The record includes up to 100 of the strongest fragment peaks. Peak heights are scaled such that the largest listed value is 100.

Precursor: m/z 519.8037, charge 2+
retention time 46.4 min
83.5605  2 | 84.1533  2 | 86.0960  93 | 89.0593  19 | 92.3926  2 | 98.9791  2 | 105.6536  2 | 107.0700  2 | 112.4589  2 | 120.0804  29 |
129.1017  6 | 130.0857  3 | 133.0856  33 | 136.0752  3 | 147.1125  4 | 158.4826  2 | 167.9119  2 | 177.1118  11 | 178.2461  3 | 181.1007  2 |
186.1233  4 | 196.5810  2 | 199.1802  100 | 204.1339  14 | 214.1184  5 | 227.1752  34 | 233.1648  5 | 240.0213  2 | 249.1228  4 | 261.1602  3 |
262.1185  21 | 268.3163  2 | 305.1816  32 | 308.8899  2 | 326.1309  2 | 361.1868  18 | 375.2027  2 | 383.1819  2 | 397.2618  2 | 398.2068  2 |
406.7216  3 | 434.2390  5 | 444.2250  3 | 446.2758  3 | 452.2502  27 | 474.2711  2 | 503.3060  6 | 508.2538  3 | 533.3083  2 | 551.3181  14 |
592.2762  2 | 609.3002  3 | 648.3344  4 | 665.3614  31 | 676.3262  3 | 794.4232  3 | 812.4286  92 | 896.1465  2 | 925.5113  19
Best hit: LLFNVFTGK
Est. probability: 99%
Modified residues: none
Elemental formula: C51H79N11O12
Calculated monoisotopic mass: 1037.5910 Da
Error: +1.8 ppm
Backbone bonds with an ion: 8 of 8
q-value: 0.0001
Precursor neutral mass: 1037.593 Da
Stretches of unproven order: none
Peaks accounted for:
y1: 147.1125
y2: 204.1339
y3: 305.1816
y4: 452.2502
y5: 551.3181
y6: 665.3614
y7: 812.4286
y7^2: 406.7216
y8: 925.5113
b2: 227.1752
y1-H2O: 129.1017
y1-NH3: 130.0857
y2-H2O: 186.1233
y4-H2O: 434.2390
y5-H2O: 533.3083
y6-NH3: 648.3344
y7-H2O: 794.4232
y7-NH3^2: 398.2068
a2: 199.1802
int. NV: 214.1184
int. LF-CO: 233.1648
int. FT: 249.1228
int. LF: 261.1602
int. FN: 262.1185
int. FNV: 361.1868
int. LFN: 375.2027
int. LFNV: 474.2711
int. FNVF: 508.2538
immonium L/I: 86.0960
immonium F: 120.0804

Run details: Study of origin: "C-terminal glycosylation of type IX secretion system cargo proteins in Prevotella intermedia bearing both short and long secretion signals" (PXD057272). Organism: Prevotella intermedia ATCC 25611 = DSM 20706. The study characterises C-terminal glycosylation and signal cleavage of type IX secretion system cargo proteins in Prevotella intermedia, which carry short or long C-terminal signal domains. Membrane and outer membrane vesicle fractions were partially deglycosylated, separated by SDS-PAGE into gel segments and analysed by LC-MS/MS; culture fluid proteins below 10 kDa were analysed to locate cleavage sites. Sample conditions: strain: ATCC 25611; medium: brain-heart infusion and tryptic soy broth with hemin, vitamin K and cysteine; time: 24 h growth. The proteins underwent trypsin digestion. Mass spectrometer used: Orbitrap Fusion Lumos.